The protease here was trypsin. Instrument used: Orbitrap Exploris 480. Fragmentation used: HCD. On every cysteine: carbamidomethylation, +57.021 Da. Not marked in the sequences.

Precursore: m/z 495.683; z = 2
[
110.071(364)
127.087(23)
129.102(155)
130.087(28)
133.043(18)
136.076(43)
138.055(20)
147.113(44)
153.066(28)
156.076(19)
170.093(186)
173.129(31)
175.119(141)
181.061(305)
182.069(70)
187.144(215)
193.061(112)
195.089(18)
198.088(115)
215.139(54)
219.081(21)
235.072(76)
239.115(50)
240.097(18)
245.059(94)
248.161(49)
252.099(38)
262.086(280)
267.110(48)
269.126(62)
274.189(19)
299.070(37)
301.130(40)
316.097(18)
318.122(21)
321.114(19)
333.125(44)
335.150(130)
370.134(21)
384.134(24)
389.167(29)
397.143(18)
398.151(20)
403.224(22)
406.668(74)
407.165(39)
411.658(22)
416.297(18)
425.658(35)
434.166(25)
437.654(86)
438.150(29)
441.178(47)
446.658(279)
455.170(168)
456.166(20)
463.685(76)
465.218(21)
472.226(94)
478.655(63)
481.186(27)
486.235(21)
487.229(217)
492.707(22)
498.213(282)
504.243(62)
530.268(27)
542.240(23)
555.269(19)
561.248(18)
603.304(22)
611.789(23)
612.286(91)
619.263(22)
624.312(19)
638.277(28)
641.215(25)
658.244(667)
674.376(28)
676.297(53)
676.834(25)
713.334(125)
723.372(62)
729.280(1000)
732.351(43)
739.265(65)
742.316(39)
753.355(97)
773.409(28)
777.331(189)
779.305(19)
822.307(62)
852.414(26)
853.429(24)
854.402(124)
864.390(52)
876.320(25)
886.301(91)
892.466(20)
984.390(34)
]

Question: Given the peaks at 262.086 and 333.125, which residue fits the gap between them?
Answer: A difference of 71.039 is observed; it matches alanine (A), residue mass 71.037.

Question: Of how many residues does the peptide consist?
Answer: It has 7 residues.

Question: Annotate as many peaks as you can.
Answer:
175.119,y1
335.150,y2
498.213,y3
658.244,y4
729.280,y5
876.320,y6
262.086,b2
333.125,b3
318.122,y2-17
481.186,y3-17
641.215,y4-17
321.114,y4-17^2
198.088,b2-64
245.059,b2-17
269.126,b3-64
316.097,b3-17
463.685,parent-64^2
133.043,Imm-C(cam)
136.076,Imm-Y

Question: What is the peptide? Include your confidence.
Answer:
1. NM(+15.99)ACYCR, 99%

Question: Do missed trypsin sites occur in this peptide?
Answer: No site was missed.

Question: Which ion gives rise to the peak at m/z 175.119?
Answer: The peak at m/z 175.119 is y1: the last residue (R), charge 1+.

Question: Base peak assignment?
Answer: Ion y5 is the peak at m/z 729.280: the last 5 residues (ACYCR), charge 1+.